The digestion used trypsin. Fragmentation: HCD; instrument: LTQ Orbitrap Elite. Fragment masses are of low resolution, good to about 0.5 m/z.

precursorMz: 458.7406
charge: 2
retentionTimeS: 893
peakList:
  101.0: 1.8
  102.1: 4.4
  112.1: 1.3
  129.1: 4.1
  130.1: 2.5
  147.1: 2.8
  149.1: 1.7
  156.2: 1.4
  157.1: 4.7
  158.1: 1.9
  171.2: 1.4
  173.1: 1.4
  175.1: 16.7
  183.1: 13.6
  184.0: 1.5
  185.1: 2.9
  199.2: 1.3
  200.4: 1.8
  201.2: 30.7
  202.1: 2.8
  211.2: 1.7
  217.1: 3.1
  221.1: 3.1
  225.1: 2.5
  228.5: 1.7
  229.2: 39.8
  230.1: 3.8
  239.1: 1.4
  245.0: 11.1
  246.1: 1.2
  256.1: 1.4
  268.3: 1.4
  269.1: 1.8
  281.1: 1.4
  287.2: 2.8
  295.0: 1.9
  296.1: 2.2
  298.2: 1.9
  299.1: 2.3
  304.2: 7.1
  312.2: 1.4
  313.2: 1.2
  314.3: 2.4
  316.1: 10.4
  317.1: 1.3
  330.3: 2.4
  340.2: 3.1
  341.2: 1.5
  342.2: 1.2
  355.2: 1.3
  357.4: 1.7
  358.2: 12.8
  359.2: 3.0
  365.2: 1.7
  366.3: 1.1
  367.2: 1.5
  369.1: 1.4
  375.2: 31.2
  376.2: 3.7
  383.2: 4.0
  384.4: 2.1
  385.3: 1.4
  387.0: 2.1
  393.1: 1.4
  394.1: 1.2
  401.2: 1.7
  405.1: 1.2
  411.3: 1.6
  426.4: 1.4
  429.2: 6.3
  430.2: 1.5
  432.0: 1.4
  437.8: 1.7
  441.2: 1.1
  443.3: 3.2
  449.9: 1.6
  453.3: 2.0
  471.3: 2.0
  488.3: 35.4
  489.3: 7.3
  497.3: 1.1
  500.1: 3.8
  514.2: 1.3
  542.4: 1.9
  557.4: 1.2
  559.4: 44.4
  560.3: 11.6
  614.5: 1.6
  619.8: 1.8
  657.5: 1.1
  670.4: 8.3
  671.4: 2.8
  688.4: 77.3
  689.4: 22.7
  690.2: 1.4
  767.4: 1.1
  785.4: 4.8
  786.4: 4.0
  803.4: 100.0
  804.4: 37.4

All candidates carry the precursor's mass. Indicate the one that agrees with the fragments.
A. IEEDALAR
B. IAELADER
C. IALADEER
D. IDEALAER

Candidate D: IDEALAER. b and y ions matched in the spectrum: 6 for A, 7 for B, 7 for C and 12 for D.

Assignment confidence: almost certain, 99%
Annotation:
m/z 175.1: y1
m/z 304.2: y2
m/z 375.2: y3
m/z 488.3: y4
m/z 245.0: y4^2+
m/z 559.4: y5
m/z 688.4: y6
m/z 803.4: y7
m/z 229.2: b2
m/z 358.2: b3
m/z 429.2: b4
m/z 157.1: y1-H2O
m/z 287.2: y2-NH3
m/z 471.3: y4-NH3
m/z 670.4: y6-H2O
m/z 785.4: y7-H2O
m/z 340.2: b3-H2O
m/z 201.2: a2
m/z 330.3: a3
m/z 359.2: b3 isotope
m/z 376.2: y3 isotope
m/z 430.2: b4 isotope
m/z 489.3: y4 isotope
m/z 560.3: y5 isotope
m/z 689.4: y6 isotope
m/z 804.4: y7 isotope